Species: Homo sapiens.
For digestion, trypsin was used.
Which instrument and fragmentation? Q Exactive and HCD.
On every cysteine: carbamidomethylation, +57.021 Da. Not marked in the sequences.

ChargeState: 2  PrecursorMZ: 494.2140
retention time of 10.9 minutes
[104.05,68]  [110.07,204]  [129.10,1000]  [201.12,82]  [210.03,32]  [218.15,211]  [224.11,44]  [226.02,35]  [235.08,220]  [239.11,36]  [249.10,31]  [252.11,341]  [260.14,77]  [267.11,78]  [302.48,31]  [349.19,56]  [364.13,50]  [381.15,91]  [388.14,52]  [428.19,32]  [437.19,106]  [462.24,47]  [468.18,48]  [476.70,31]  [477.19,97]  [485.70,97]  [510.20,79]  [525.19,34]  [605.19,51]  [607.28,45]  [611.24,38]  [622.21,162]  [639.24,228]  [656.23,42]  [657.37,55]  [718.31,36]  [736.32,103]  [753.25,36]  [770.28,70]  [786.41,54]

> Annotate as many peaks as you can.
| m/z | ion |
|---|---|
| 218.15 | y2 |
| 349.19 | y3 |
| 607.28 | y5 |
| 736.32 | y6 |
| 437.19 | y7(2+) |
| 252.11 | b2 |
| 381.15 | b3 |
| 510.20 | b4 |
| 639.24 | b5 |
| 770.28 | b6 |
| 201.12 | y2-NH3 |
| 718.31 | y6-H2O |
| 428.19 | y7-H2O(2+) |
| 235.08 | b2-NH3 |
| 364.13 | b3-NH3 |
| 622.21 | b5-NH3 |
| 753.25 | b6-NH3 |
| 224.11 | a2 |
| 611.24 | a5 |
| 485.70 | parent-NH3(2+) |
| 239.11 | int(HE-CO) |
| 249.10 | int(HE-H2O) |
| 260.14 | int(MK) |
| 267.11 | int(HE) |
| 388.14 | int(EEE) |
| 525.19 | int(HEEE) |
| 104.05 | imm M |
| 110.07 | imm H |

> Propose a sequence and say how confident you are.
NHEEEMKA
Estimated confidence: 99%

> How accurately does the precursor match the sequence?
The error is +0.7 ppm, given a calculated m/z of 494.2136.

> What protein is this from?
Keratin, type I cytoskeletal 27 (KRT27, Q7Z3Y8), residues 225 to 232 (not unique: other genes encoding it, 1).